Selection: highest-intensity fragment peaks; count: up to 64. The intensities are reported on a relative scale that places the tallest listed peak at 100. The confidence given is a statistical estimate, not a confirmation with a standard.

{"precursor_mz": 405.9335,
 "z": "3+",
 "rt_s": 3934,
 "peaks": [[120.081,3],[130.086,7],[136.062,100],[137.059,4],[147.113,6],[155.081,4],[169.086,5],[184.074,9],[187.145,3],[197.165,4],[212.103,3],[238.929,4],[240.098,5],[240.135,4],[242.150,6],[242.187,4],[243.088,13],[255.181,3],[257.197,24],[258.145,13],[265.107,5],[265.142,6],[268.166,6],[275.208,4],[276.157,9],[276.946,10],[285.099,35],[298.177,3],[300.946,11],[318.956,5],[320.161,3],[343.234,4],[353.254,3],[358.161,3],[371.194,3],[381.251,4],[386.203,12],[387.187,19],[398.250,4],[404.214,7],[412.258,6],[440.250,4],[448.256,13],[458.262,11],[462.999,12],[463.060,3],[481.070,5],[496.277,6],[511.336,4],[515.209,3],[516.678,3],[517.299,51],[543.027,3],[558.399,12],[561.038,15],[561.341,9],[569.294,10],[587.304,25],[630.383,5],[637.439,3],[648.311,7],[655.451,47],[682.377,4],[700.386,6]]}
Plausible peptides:
#1 KTFALPGIIKK (confidence 99%)
PTMs: none | Monoisotopic mass: 1214.7751 Da | Error: +2.9 ppm | Share of listed intensity explained: 19% | Backbone bonds with an ion: 5 of 10 | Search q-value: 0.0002 | Protein: F-BAR domain only protein 2 (FCHO2, Q0JRZ9) | Taxon: Homo sapiens | Neutral mass: 1214.779 Da | Residues whose order the peaks leave open: K1-A4, G7-I9
Annotation:
655.451: y6
257.197: y2-H2O
448.256: b4
558.399: y5
561.341: b5
130.086: y1-NH3
147.113: y1
275.208: y2
120.081: imm. F
Looks chimeric with: KTLDEILQEK, 3+, precursor 406.23. Ions: y2 276.157, b3 343.234, y3 404.214, b4 458.262, y4 517.299, b5 587.304, y5 630.383, b6 700.386

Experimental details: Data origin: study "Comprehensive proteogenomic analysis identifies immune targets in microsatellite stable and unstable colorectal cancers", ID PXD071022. Organism: Homo sapiens. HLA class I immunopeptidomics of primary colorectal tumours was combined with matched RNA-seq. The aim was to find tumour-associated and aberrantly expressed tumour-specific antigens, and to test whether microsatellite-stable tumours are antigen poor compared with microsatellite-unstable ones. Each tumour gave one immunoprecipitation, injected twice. Recorded for this sample: material: primary tumor tissue (colon); clinical group: gastrointestinal stromal tumor; extract: HLA class I peptides (W6/32 immunoprecipitation). The workflow contained no protease digestion step. MS used: Orbitrap Ascend.